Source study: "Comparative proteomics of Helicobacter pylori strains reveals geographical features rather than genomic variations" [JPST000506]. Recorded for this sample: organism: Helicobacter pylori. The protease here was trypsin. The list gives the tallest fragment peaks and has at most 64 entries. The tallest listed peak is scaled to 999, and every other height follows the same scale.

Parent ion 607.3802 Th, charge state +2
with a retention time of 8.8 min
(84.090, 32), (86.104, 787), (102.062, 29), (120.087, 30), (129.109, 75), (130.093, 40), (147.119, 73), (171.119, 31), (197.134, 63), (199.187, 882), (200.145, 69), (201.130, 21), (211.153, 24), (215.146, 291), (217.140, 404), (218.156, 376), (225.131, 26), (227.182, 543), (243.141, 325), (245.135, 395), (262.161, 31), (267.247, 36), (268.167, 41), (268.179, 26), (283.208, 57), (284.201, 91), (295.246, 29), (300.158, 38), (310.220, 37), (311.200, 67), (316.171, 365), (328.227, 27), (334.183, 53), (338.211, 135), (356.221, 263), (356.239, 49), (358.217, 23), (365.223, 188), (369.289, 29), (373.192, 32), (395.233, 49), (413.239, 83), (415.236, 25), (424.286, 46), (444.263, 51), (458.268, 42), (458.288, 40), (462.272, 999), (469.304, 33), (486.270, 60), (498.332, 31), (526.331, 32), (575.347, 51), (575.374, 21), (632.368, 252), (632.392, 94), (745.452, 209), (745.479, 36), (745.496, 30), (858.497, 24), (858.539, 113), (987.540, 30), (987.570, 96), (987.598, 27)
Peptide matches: {"LLELLGLPFAK": "high, 99%"}
Modifications: none | Formula: C60H100N12O14 | Calculated mass: 1212.7482 Da | Mass error: -1.9 ppm | Intensity explained: 56% | Cleavages seen: 8 of 10 | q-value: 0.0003 | Species: Helicobacter pylori | Observed mass: 1212.746 Da | Residues the ladder does not order: A10-K11
Fragment ions:
ion	m/z
y2	218.156
y3	365.223
y4	462.272
y5	575.347
y6	632.368
y7	745.452
y8	858.539
y9	987.598
b2	227.182
b3	356.221
b4	469.304
y2-NH3	201.130
y4-H2O	444.263
b3-H2O	338.211
a2	199.187
a3	328.227
int GLP	268.167
int LLG	284.201
int PFA	316.171
int LPF	358.217
int ELLG	413.239
int GLPF	415.236